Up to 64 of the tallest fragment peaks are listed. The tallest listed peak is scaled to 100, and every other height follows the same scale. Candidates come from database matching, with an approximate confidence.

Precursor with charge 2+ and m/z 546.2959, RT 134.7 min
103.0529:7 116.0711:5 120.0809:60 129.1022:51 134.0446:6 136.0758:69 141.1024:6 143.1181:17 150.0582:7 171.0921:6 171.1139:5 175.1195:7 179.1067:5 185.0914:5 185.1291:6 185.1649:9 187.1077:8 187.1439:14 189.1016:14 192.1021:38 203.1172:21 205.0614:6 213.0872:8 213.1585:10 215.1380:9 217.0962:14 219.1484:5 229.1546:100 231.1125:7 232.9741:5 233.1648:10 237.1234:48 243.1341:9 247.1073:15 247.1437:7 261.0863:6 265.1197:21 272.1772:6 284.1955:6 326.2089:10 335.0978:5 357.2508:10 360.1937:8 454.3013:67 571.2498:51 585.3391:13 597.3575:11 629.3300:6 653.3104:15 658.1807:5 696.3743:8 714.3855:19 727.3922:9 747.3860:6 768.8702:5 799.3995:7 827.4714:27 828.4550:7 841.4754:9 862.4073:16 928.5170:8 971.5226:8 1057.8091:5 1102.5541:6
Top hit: YTIEMPPLK [0.99]
Modifications: none | Calculated mass: 1090.5733 Da | Precursor mass error: +3.6 ppm | Cleavages seen: 6 of 8 | Measured neutral mass: 1090.577 Da
Ion assignments:
136.0758: imm(Y)
454.3013: y4
129.1022: y1-H2O
237.1234: a2
827.4714: y7
265.1197: b2
714.3855: y6
247.1073: b2-H2O
585.3391: y5
357.2508: y3
928.5170: y8
696.3743: y6-H2O
360.1937: b3-H2O

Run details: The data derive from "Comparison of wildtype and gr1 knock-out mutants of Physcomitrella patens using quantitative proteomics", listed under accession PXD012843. The material is from Physcomitrium patens. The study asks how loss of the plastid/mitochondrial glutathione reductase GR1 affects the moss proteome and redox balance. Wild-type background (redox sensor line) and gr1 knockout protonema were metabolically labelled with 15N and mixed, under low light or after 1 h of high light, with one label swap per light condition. The sample: material: protonema; treatment: high light; time: 1 h; mixed genotypes: wild type background (plastid roGFP2 sensor line) and gr1 knockout. Proteolytic enzyme: trypsin. How were the spectra acquired? On Q Exactive, using HCD.